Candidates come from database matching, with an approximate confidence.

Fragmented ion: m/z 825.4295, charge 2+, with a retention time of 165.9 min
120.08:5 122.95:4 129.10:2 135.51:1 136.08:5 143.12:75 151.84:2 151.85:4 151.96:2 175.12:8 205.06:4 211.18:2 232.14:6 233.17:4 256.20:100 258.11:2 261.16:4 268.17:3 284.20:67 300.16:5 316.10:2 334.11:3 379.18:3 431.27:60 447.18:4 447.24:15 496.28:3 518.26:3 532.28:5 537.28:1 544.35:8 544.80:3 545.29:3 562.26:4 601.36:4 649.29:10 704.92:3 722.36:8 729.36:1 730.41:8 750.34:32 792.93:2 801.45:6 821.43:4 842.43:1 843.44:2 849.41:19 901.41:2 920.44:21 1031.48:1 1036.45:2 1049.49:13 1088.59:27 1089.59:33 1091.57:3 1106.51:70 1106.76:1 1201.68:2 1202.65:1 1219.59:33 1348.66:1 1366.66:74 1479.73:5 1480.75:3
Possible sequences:
  [+57.0215]-IIFLGEAVTSDSANR (prob. 70%)
Marked peaks:
mz,ion
120.08,imm. F
143.12,a(1)
175.12,y(1)
233.17,IF-CO internal
256.20,a(2)
258.11,GEA internal
261.16,IF internal
284.20,b(2)
300.16,LGE internal
431.27,b(3)
544.35,b(4)
562.26,y(5)
649.29,y(6)
730.41,b(6)
750.34,y(7)
801.45,b(7)
849.41,y(8)
920.44,y(9)
1031.48,y(10)-H2O
1049.49,y(10)
1106.51,y(11)
1219.59,y(12)
1348.66,y(13)-H2O
1366.66,y(13)

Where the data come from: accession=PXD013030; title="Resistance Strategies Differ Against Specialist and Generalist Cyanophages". Experimental condition: organism: Synechococcus; treatment: cyanophage infection. Protein cleavage by trypsin. Peptides were fragmented with HCD and the spectra were recorded on Q Exactive.